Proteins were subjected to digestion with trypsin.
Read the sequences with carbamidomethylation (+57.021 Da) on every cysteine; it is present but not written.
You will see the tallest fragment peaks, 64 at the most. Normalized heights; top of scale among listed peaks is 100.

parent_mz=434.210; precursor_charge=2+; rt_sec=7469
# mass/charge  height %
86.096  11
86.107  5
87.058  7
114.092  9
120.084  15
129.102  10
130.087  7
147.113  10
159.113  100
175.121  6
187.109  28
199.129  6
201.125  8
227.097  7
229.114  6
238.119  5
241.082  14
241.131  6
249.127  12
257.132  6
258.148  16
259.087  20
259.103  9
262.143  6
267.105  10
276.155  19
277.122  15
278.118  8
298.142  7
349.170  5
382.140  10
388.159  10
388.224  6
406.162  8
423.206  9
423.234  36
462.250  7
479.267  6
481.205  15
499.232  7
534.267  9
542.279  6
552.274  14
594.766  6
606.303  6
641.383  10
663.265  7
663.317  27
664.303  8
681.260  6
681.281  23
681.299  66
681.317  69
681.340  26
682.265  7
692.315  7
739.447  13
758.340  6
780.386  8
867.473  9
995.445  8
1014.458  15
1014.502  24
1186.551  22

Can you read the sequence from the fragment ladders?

The precursor at m/z 434.210, charge 2+, has a neutral mass of 866.405 Da.

y-ion series, C-terminus onward, starting at 19.018 (water plus a proton):
y1 147.113: +128.095 = K
y2 276.155: +129.042 = E
y3 423.234: +147.079 = F
y4 552.274: +129.040 = E
y5 681.317: +129.043 = E
y6 780.386: +99.069 = V
Final y -> MH+: 87.03 = S

The peptide SVEEFEK is the match, with a theoretical mass of 866.402 Da.

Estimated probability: 99%
Annotated peaks:
ion	m/z
y1	147.11
y2	276.16
y3	423.23
y4	552.27
y5	681.32
y6	780.39
b2	187.11
y1-18	129.10
y1-17	130.09
y2-18	258.15
y4-18	534.27
y5-18	663.32
y5-17	664.30
b3-18	298.14
a2	159.11
int(EF-28)	249.13
int(EF)	277.12
int(EEF-18)	388.16
int(EEF)	406.16
Imm-F	120.08